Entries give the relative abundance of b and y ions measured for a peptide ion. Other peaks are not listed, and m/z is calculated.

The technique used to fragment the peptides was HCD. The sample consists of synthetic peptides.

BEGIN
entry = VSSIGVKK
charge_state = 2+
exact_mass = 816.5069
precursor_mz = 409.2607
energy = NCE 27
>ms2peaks
productMz: 147.113, intensity: 11, id: y1;
productMz: 187.108, intensity: 28, id: b2;
productMz: 274.140, intensity: 2, id: b3;
productMz: 275.208, intensity: 11, id: y2;
productMz: 316.211, intensity: 10, id: y6++;
productMz: 359.727, intensity: 18, id: y7++;
productMz: 374.276, intensity: 1, id: y3;
productMz: 431.298, intensity: 24, id: y4;
productMz: 444.245, intensity: 2, id: b5;
productMz: 544.382, intensity: 15, id: y5;
productMz: 631.414, intensity: 78, id: y6;
productMz: 718.446, intensity: 100, id: y7
END

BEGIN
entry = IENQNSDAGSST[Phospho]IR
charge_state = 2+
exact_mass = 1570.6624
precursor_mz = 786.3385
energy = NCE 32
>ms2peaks
productMz: 175.119, intensity: 78, id: y1;
productMz: 243.134, intensity: 97, id: b2;
productMz: 288.203, intensity: 100, id: y2;
productMz: 357.177, intensity: 38, id: b3;
productMz: 469.217, intensity: 7, id: y3;
productMz: 485.235, intensity: 27, id: b4;
productMz: 556.249, intensity: 16, id: y4;
productMz: 599.278, intensity: 34, id: b5;
productMz: 608.254, intensity: 5, id: y11++;
productMz: 643.281, intensity: 18, id: y5;
productMz: 665.275, intensity: 10, id: y12++;
productMz: 686.310, intensity: 8, id: b6;
productMz: 700.303, intensity: 96, id: y6;
productMz: 771.340, intensity: 77, id: y7;
productMz: 801.337, intensity: 8, id: b7;
productMz: 886.367, intensity: 59, id: y8;
productMz: 973.399, intensity: 94, id: y9;
productMz: 1087.442, intensity: 90, id: y10;
productMz: 1215.500, intensity: 8, id: y11;
productMz: 1329.543, intensity: 23, id: y12
END

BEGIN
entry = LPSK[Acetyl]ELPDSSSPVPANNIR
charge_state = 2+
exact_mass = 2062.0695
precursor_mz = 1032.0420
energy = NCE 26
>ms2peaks
productMz: 175.119, intensity: 4, id: y1;
productMz: 211.144, intensity: 3, id: b2;
productMz: 298.176, intensity: 1, id: b3;
productMz: 402.246, intensity: 1, id: y3;
productMz: 468.282, intensity: 8, id: b4;
productMz: 516.289, intensity: 5, id: y4;
productMz: 597.324, intensity: 34, id: b5;
productMz: 677.341, intensity: 3, id: y13++;
productMz: 684.379, intensity: 58, id: y6;
productMz: 710.408, intensity: 48, id: b6;
productMz: 733.884, intensity: 5, id: y14++;
productMz: 880.500, intensity: 20, id: y8;
productMz: 922.488, intensity: 8, id: b8;
productMz: 926.974, intensity: 1, id: y17++;
productMz: 967.532, intensity: 9, id: y9;
productMz: 975.500, intensity: 18, id: y18++;
productMz: 1009.520, intensity: 4, id: b9;
productMz: 1054.564, intensity: 6, id: y10;
productMz: 1096.552, intensity: 4, id: b10;
productMz: 1141.596, intensity: 17, id: y11;
productMz: 1183.584, intensity: 5, id: b11;
productMz: 1256.623, intensity: 4, id: y12;
productMz: 1353.676, intensity: 100, id: y13;
productMz: 1379.705, intensity: 18, id: b13;
productMz: 1466.760, intensity: 17, id: y14;
productMz: 1595.802, intensity: 10, id: y15
END

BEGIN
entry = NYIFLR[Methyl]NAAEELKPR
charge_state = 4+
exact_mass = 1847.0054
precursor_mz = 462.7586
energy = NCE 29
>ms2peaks
productMz: 175.119, intensity: 3, id: y1;
productMz: 257.179, intensity: 9, id: y4++;
productMz: 272.172, intensity: 20, id: y2;
productMz: 278.114, intensity: 7, id: b2;
productMz: 321.700, intensity: 4, id: y5++;
productMz: 386.222, intensity: 5, id: y6++;
productMz: 391.198, intensity: 3, id: b3;
productMz: 399.895, intensity: 7, id: y10+++;
productMz: 400.267, intensity: 12, id: y3;
productMz: 421.740, intensity: 3, id: y7++;
productMz: 437.589, intensity: 18, id: y11+++;
productMz: 457.259, intensity: 2, id: y8++;
productMz: 486.612, intensity: 100, id: y12+++;
productMz: 513.351, intensity: 16, id: y4;
productMz: 514.280, intensity: 2, id: y9++;
productMz: 524.307, intensity: 57, id: y13+++;
productMz: 578.661, intensity: 4, id: y14+++;
productMz: 599.339, intensity: 5, id: y10++;
productMz: 642.393, intensity: 13, id: y5;
productMz: 655.881, intensity: 12, id: y11++;
productMz: 729.415, intensity: 33, id: y12++;
productMz: 771.436, intensity: 14, id: y6;
productMz: 842.473, intensity: 3, id: y7
END

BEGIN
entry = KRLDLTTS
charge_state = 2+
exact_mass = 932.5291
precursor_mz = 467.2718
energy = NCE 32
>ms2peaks
productMz: 106.050, intensity: 32, id: y1;
productMz: 207.098, intensity: 99, id: y2;
productMz: 257.161, intensity: 9, id: b4++;
productMz: 364.227, intensity: 17, id: b6++;
productMz: 414.751, intensity: 14, id: b7++;
productMz: 513.314, intensity: 100, id: b4;
productMz: 626.398, intensity: 73, id: b5;
productMz: 727.446, intensity: 81, id: b6;
productMz: 828.494, intensity: 19, id: b7
END

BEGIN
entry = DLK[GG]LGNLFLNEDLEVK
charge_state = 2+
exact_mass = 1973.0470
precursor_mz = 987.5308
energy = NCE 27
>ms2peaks
productMz: 147.113, intensity: 10, id: y1;
productMz: 229.118, intensity: 3, id: b2;
productMz: 246.181, intensity: 19, id: y2;
productMz: 375.224, intensity: 9, id: y3;
productMz: 471.256, intensity: 94, id: b3;
productMz: 488.308, intensity: 16, id: y4;
productMz: 584.340, intensity: 49, id: b4;
productMz: 603.335, intensity: 11, id: y5;
productMz: 641.362, intensity: 12, id: b5;
productMz: 732.377, intensity: 12, id: y6;
productMz: 743.880, intensity: 2, id: b12++;
productMz: 755.405, intensity: 10, id: b6;
productMz: 846.420, intensity: 33, id: y7;
productMz: 868.489, intensity: 18, id: b7;
productMz: 873.475, intensity: 41, id: y14++;
productMz: 914.478, intensity: 2, id: b15++;
productMz: 930.017, intensity: 5, id: y15++;
productMz: 959.504, intensity: 42, id: y8;
productMz: 1015.557, intensity: 10, id: b8;
productMz: 1106.573, intensity: 58, id: y9;
productMz: 1128.641, intensity: 7, id: b9;
productMz: 1219.657, intensity: 26, id: y10;
productMz: 1242.684, intensity: 2, id: b10;
productMz: 1333.700, intensity: 19, id: y11;
productMz: 1371.727, intensity: 2, id: b11;
productMz: 1390.721, intensity: 100, id: y12;
productMz: 1486.754, intensity: 6, id: b12;
productMz: 1503.805, intensity: 58, id: y13;
productMz: 1599.838, intensity: 3, id: b13;
productMz: 1728.880, intensity: 2, id: b14;
productMz: 1745.943, intensity: 1, id: y14
END

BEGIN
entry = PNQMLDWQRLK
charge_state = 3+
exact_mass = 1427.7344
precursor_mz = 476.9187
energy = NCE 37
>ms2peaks
productMz: 147.113, intensity: 16, id: y1;
productMz: 212.103, intensity: 54, id: b2;
productMz: 260.197, intensity: 5, id: y2;
productMz: 340.162, intensity: 100, id: b3;
productMz: 365.722, intensity: 14, id: y5++;
productMz: 416.298, intensity: 26, id: y3;
productMz: 423.235, intensity: 13, id: y6++;
productMz: 471.202, intensity: 27, id: b4;
productMz: 479.777, intensity: 12, id: y7++;
productMz: 544.357, intensity: 68, id: y4;
productMz: 545.297, intensity: 4, id: y8++;
productMz: 666.348, intensity: 6, id: y10++;
productMz: 730.436, intensity: 96, id: y5;
productMz: 845.463, intensity: 74, id: y6;
productMz: 958.547, intensity: 44, id: y7;
productMz: 1089.587, intensity: 30, id: y8
END

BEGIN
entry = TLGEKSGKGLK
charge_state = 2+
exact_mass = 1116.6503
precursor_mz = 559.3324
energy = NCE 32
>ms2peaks
productMz: 147.113, intensity: 15, id: y1;
productMz: 215.139, intensity: 26, id: b2;
productMz: 272.160, intensity: 10, id: b3;
productMz: 317.218, intensity: 10, id: y3;
productMz: 452.267, intensity: 52, id: y9++;
productMz: 486.280, intensity: 7, id: b10++;
productMz: 502.335, intensity: 10, id: y5;
productMz: 508.809, intensity: 33, id: y10++;
productMz: 589.367, intensity: 27, id: y6;
productMz: 717.462, intensity: 29, id: y7;
productMz: 846.504, intensity: 11, id: y8;
productMz: 903.526, intensity: 100, id: y9;
productMz: 971.552, intensity: 7, id: b10
END

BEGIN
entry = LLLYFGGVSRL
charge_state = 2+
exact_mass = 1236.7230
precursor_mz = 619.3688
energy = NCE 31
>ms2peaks
productMz: 227.175, intensity: 100, id: b2;
productMz: 288.203, intensity: 2, id: y2;
productMz: 340.259, intensity: 37, id: b3;
productMz: 368.211, intensity: 4, id: y7++;
productMz: 375.235, intensity: 5, id: y3;
productMz: 449.743, intensity: 3, id: y8++;
productMz: 474.303, intensity: 2, id: y4;
productMz: 503.323, intensity: 4, id: b4;
productMz: 506.285, intensity: 2, id: y9++;
productMz: 531.325, intensity: 11, id: y5;
productMz: 588.346, intensity: 64, id: y6;
productMz: 735.415, intensity: 86, id: y7;
productMz: 898.478, intensity: 81, id: y8;
productMz: 1011.562, intensity: 53, id: y9;
productMz: 1124.646, intensity: 5, id: y10
END